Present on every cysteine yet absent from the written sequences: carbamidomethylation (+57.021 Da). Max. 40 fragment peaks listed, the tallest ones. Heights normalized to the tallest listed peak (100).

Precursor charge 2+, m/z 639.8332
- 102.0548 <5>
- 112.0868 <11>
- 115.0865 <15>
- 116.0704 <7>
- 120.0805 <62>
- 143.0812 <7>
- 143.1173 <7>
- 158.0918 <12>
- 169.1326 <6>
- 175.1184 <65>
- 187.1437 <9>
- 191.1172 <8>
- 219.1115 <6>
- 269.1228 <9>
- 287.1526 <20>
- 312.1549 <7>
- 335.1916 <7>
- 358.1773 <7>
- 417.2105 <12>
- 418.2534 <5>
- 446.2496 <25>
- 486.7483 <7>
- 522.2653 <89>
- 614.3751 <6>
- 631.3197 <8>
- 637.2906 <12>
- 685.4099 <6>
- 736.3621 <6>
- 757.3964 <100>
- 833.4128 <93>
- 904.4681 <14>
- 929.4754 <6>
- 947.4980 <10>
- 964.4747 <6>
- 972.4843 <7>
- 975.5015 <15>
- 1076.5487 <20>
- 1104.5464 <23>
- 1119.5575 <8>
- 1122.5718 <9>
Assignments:
y1	175.12
y4	522.27
y5	637.29
y6	736.36
y7	833.41
y7^2	417.21
b2	143.08
b4	446.25
b7	757.40
b8	904.47
b9	975.50
b10	1104.55
y1-17	158.09
y8-17	972.48
y8-17^2	486.75
y9-17	1119.56
a2	115.09
a4	418.25
a10	1076.55
precursor-17^2	631.32
AF-28 internal	191.12
AF internal	219.11
PVD internal	312.15
immonium E	102.05
immonium R-17	112.09
immonium F	120.08
Candidate: AAFRPVDFAER
Match confidence: very strong, 99%
Mods: none; Precursor error: +0.1 ppm; Backbone bonds with an ion: 8 of 10; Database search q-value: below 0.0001; Neutral mass: 1277.652 Da; Stretches of unproven order: F3-R4

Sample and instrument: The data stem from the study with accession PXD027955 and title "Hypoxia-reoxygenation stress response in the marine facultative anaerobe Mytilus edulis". Sample: Mytilus edulis. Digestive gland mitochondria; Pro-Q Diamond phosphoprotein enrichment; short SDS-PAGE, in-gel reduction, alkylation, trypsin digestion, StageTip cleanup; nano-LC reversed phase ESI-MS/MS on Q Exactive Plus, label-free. Recorded for this sample: material: digestive gland mitochondria; extract: phosphoprotein enrichment; treatment: hypoxia-reoxygenation (10 min anoxia, 15 min reoxygenation). Protease: trypsin.